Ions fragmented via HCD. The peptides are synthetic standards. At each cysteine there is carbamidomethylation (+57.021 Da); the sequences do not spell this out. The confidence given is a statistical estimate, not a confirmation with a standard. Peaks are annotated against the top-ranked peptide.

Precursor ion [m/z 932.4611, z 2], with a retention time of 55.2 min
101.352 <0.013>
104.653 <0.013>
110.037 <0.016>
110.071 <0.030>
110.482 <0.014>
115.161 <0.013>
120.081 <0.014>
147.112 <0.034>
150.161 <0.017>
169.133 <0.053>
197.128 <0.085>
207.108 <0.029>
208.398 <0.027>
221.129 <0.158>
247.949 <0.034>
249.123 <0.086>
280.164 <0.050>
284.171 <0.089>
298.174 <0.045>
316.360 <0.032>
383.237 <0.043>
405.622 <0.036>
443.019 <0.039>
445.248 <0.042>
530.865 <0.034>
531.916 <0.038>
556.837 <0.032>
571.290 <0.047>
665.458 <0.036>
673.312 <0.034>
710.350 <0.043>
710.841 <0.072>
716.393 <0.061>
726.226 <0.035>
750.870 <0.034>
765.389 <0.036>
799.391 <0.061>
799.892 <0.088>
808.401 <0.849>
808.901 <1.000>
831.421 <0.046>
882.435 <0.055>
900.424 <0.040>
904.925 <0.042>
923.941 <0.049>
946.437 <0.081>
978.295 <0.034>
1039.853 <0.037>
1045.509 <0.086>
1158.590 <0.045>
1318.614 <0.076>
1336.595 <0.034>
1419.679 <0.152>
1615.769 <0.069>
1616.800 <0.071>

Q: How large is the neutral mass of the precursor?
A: From (m/z − 1.00728) × 2 we get 1862.908 Da.

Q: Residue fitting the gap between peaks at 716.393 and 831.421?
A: A residue mass of 115.027, that of aspartate (D), matches the observed gap of 115.028.

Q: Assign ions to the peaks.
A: y1 = 147.112, y2 = 284.171, y3 = 383.237, y5 = 716.393, y6 = 831.421, y7 = 946.437, y8 = 1045.509, y9 = 1158.590, y10 = 1318.614, y11 = 1419.679, y11++ = 710.350, y13 = 1615.769, y13++ = 808.401, b2 = 249.123, b4 = 445.248, y9-NH3++ = 571.290, y12-H2O++ = 750.870, y13-H2O++ = 799.391, y13-NH3++ = 799.892, a2 = 221.129, prec-NH3++ = 923.941, PV-CO internal = 169.133, PV internal = 197.128, PVT-H2O internal = 280.164, PVT internal = 298.174, imm H = 110.071, imm F = 120.081, y13++ iso1 = 808.901

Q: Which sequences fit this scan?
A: TFPVTCLVDDWFVHK (0.99)

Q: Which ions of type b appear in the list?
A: b2 and b4.

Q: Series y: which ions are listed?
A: y1, y2, y3, y5, y6, y7, y8, y9, y10, y11 and y13.

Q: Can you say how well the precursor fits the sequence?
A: Since the calculated m/z is 932.4585, the error works out to +2.7 ppm.